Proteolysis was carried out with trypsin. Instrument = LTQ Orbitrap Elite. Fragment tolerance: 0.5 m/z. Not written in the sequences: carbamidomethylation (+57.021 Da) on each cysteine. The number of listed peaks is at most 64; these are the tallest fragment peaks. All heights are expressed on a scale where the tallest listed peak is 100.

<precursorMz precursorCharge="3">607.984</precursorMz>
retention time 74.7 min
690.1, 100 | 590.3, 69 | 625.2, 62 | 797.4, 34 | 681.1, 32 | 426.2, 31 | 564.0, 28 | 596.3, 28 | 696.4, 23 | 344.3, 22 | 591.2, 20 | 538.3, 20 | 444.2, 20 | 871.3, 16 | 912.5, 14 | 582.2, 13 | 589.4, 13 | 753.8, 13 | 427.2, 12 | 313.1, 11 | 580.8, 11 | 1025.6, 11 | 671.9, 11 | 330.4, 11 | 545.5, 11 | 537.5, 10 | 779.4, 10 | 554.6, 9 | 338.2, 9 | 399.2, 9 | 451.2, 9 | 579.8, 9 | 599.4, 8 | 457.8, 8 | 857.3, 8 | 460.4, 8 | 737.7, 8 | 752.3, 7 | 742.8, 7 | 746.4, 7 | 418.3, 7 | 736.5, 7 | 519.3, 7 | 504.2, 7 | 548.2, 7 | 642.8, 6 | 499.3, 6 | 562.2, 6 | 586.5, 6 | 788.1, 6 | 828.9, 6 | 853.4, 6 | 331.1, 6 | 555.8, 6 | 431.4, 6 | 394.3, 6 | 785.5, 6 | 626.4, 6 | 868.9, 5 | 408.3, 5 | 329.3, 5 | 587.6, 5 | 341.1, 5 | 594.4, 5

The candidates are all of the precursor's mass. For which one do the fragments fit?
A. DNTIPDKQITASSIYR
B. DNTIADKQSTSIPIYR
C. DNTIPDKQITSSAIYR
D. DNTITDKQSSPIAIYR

Candidate A. Matched b and y ion counts: 19 for A, 11 for B, 14 for C and 13 for D.

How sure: 99%
Ion assignments: b3-H2O or y5^2+ 313.1, b3 331.1, y2 338.2, y7^2+ 399.2, b4-H2O 426.2, b4-H2O isotope 427.2, b4 444.2, y3 451.2, y4 538.3, b10^2+ 564.0, b11-H2O^2+ 590.3, b11^2+ 599.4, y5 625.2, y5 isotope 626.4, b12^2+ 642.8, y12-H2O^2+ 681.1, y12^2+ 690.1, y6 696.4, b14^2+ 742.8, y13^2+ 746.4, y7-H2O 779.4, y7 797.4, b8 912.5, b9 1025.6